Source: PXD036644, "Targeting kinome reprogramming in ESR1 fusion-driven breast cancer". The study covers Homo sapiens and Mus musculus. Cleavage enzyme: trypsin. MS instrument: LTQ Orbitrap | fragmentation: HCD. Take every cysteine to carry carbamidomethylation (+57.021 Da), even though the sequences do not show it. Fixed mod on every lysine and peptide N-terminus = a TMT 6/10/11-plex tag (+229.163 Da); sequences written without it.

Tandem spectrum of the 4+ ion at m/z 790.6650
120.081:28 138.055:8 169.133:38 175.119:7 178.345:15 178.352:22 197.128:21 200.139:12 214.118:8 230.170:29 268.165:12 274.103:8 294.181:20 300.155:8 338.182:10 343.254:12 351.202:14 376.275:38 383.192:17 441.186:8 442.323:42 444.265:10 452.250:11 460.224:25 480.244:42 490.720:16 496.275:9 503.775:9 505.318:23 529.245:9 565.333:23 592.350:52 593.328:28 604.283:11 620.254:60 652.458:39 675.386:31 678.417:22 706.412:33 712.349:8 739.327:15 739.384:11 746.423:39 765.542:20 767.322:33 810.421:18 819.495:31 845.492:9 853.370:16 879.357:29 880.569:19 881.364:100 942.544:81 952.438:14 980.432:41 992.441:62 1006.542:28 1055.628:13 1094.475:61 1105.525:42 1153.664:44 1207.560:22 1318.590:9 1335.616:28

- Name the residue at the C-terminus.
  Lysine (K)

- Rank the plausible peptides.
  #1 DDCFNVNIQPPVGELLLPVAM(ox)SEK, firm

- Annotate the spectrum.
  y1 376.28, y2 505.32, y3 592.35, y4 739.38, y5 810.42, y7 1006.54, y7^2 503.78, b2 460.22, b3 620.25, b4 767.32, b5 881.36, b6 980.43, b7 1094.48, b8 1207.56, b9 1335.62, y4-CH4SO 675.39, y5-CH4SO 746.42, y6-CH4SO 845.49, y7-CH4SO 942.54, y8-CH4SO 1055.63, b9-NH3 1318.59, a4 739.33, a5 853.37, a6 952.44, int PVA 268.17, int PPV 294.18, int GEL 300.16, int PPVG 351.20, int PVGE 383.19, int PPVGE 480.24, int PVGEL 496.28, int PPVGEL 593.33, Imm-F 120.08, whole tag 230.17

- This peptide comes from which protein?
  AP-3 complex subunit beta-1 (AP3B1, O00203, Homo sapiens), residues 968 to 991.

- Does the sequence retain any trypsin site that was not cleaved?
  The peptide contains none.

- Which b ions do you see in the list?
  b2, b3, b4, b5, b6, b7, b8 and b9.

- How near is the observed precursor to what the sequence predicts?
  The m/z should be 790.6672 in theory, so the error is -2.8 ppm.